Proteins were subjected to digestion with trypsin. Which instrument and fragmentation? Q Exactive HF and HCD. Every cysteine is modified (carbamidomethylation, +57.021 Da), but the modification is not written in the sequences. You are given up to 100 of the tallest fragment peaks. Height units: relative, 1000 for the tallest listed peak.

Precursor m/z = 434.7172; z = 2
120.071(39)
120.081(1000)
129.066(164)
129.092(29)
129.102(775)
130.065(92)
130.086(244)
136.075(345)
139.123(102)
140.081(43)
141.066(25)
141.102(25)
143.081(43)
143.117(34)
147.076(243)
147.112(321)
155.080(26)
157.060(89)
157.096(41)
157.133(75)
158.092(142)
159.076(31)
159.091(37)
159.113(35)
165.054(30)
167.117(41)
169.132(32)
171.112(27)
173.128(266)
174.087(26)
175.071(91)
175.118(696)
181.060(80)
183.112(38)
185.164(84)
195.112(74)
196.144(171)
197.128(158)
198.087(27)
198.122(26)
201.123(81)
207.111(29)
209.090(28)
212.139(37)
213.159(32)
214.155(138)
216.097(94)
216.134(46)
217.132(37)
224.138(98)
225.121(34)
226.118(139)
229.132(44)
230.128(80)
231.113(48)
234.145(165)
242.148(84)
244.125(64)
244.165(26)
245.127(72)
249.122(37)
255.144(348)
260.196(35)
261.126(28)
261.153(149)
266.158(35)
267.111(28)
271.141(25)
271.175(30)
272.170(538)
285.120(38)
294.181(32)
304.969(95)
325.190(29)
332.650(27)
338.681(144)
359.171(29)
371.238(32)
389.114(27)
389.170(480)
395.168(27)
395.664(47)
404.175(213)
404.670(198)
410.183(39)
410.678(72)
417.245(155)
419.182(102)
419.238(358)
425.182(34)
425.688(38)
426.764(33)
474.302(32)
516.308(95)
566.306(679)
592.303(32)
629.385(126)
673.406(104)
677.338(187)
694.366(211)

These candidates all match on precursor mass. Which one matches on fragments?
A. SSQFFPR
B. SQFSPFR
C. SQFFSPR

A, that is, SSQFFPR. The b and y ion matches total 6 for A, 3 for B and 3 for C.

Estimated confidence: very strong
Fragment matches:
* 120.081 = F immonium
* 147.076 = a2
* 157.060 = b2-H2O
* 158.092 = y1-NH3
* 175.071 = b2
* 175.118 = y1
* 255.144 = y2-NH3
* 272.170 = y2
* 285.120 = b3-H2O
* 419.238 = y3
* 566.306 = y4
* 677.338 = y5-NH3
* 694.366 = y5